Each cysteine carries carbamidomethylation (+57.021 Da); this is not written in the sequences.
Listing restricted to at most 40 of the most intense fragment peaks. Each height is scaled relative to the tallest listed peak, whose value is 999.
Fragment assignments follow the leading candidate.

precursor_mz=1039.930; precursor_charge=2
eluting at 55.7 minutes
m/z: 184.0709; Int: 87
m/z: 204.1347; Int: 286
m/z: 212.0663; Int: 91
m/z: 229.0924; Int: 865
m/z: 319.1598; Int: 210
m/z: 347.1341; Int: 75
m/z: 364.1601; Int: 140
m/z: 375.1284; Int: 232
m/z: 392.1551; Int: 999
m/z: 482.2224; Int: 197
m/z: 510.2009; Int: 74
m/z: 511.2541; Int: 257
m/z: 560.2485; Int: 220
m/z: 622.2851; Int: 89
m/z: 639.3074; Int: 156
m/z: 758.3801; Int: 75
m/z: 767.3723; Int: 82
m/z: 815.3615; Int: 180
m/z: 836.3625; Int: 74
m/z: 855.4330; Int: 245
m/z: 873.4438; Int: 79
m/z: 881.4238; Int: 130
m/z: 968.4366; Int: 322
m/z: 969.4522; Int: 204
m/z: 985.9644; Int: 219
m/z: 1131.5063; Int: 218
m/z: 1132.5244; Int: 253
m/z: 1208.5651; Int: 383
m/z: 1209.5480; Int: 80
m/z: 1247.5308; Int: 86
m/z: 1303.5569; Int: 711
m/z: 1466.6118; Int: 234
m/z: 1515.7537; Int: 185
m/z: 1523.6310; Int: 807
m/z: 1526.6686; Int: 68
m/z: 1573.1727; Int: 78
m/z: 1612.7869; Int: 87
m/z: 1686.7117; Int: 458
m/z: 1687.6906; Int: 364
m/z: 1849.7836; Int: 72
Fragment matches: b3 392.16 | b2 229.09 | y14 1523.63 | y12 1303.56 | y15 1686.71 | y9 968.44 | y2 204.13 | y5 511.25 | y13 1466.61 | b3-NH3 375.13 | y10 1131.51 | y6 639.31 | a3 364.16 | y8 881.42 | b2-NH3 212.07 | y6-NH3 622.29 | y7 767.37 | y16 1849.78
Peptide call: NNYYGYGDYSNQQSGYGK via the M+1 peak, probability 90%
Mods: none
Theoretical neutral mass: 2076.8450 Da
Bonds covered: 12 of 17
From protein: Heterogeneous nuclear ribonucleoprotein D0 (HNRNPD, Q14103)
Location: 324-341
Organism: Homo sapiens
Precursor neutral mass: 2077.845 Da (M+1 peak)
Residues the ladder does not order: G7-D8, S14-Y16, G17-K18

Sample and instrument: The sample was sourced from Homo sapiens. Sample details: strain: NB4; material: cells; medium: RPMI-1640; method: label-free nanoLC-MS/MS, Q Exactive, Top10 HCD. Fragmented using HCD.